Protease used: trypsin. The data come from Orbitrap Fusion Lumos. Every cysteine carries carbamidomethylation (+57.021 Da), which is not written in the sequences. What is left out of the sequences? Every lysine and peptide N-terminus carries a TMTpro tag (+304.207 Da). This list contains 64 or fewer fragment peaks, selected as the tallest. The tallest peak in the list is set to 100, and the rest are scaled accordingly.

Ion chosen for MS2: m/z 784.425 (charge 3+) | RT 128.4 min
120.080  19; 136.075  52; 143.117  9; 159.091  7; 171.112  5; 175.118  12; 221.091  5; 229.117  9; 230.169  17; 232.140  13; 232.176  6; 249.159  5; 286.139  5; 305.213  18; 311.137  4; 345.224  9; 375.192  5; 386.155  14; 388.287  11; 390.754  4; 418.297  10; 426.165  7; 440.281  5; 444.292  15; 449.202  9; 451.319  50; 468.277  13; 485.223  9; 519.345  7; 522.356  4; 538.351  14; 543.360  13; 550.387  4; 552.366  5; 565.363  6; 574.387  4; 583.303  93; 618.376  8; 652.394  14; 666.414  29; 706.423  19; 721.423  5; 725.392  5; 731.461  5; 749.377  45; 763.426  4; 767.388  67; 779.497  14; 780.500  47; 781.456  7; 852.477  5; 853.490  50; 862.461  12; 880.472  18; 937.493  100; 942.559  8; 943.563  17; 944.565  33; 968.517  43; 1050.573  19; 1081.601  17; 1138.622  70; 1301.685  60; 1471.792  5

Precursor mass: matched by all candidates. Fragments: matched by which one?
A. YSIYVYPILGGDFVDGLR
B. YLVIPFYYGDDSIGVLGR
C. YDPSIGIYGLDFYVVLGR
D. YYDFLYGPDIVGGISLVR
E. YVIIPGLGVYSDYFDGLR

The peptide is YDPSIGIYGLDFYVVLGR (C). Matches (b and y ions) = 3 for A, 5 for B, 18 for C, 2 for D and 3 for E.

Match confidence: secure
Annotation:
937.493 b6
583.303 b2
1138.622 y10
767.388 b4
1301.685 y11
136.075 Y immonium
853.490 y7
749.377 b4-18
968.517 y8
120.080 F immonium
706.423 y6
1050.573 b7
880.472 b5
305.213 intact tag
1081.601 y9
444.292 y4
232.140 y2
468.277 b1
543.360 y5
175.118 y1
862.461 b5-18
345.224 y3
229.117 internal LD
143.117 internal IG-28
449.202 internal YGLD
426.165 internal DFY
171.112 internal IG
440.281 a1
286.139 internal GLD
852.477 a5
1471.792 y13
221.091 internal YG
311.137 internal FY